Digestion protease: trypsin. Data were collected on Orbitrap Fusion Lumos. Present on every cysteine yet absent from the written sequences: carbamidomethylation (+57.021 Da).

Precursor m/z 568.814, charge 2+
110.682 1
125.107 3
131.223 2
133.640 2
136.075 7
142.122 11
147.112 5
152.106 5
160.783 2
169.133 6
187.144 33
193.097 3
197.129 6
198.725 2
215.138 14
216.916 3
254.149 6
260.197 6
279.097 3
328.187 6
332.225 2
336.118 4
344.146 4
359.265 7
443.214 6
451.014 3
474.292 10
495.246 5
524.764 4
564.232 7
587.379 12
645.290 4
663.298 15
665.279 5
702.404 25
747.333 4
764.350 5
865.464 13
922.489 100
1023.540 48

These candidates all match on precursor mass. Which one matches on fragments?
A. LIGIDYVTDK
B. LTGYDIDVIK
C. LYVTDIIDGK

(B)

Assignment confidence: high, 99%
Peak annotations:
Imm-Y: 136.075
y1+: 147.112
a2+: 187.144
b2-H2O+: 197.129
b2+: 215.138
b3-H2O+: 254.149
y2+: 260.197
YD internal: 279.097
IDV internal: 328.187
GYD internal: 336.118
DID internal: 344.146
y3+: 359.265
DIDV internal: 443.214
y4+: 474.292
y5+: 587.379
y6+: 702.404
y7+: 865.464
y8+: 922.489
y9+: 1023.540